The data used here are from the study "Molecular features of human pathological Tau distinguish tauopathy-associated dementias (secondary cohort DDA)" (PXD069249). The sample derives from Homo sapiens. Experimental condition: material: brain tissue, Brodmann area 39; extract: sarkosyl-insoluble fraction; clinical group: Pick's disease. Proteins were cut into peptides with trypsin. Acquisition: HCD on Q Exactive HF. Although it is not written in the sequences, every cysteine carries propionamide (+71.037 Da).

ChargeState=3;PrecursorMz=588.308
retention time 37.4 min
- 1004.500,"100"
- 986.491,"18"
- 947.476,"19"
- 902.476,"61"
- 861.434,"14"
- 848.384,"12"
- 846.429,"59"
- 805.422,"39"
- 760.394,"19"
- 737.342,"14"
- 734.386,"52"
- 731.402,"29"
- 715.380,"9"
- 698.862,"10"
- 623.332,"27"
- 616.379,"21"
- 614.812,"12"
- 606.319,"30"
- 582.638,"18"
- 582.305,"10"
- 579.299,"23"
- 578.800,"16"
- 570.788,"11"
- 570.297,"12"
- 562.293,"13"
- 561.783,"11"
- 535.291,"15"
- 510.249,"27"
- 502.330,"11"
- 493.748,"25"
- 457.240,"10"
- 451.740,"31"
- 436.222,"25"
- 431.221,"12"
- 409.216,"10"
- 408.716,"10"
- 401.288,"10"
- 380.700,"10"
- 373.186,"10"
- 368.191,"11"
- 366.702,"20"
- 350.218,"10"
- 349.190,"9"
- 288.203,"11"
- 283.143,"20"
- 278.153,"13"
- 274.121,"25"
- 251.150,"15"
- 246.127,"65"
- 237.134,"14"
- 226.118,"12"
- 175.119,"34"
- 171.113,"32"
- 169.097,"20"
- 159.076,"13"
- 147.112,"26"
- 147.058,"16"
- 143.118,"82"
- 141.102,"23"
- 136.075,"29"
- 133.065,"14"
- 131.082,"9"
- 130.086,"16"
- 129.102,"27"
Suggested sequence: CVVHIHTPAGAAVSAMK 99%
Mods: only the fixed ones
Calculated monoisotopic mass: 1761.9018 Da
Backbone bonds with an ion: 14 of 16
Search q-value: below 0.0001
Source protein: Alpha-adducin (ADD1, P35611)
Residues: 236-252
Peak annotations: 129.102 y1-H2O, 130.086 y1-NH3, 131.082 int(SA-CO), 141.102 int(PA-CO), 143.118 int(AV-CO), 147.058 a1, 147.112 y1, 159.076 int(SA), 169.097 int(PA), 171.113 int(AV), 226.118 int(PAG), 237.134 int(VH), 246.127 a2, 251.150 int(HI), 274.121 b2, 278.153 y2, 349.190 y3, 350.218 int(VHI), 368.191 int(PAGAA), 373.186 b3, 380.700 b6²⁺, 431.221 b7²⁺, 436.222 y4, 451.740 y10²⁺, 493.748 y11-NH3²⁺, 510.249 b4, 535.291 y5, 561.783 y12-H2O²⁺, 570.297 b11-H2O²⁺, 570.788 y12²⁺, 579.299 b11²⁺, 582.305 prec-H2O³⁺, 582.638 prec-NH3³⁺, 614.812 b12²⁺, 623.332 b5, 698.862 b14-H2O²⁺, 734.386 y8, 760.394 b6, 805.422 y9, 861.434 b7, 902.476 y10, 986.491 y11-NH3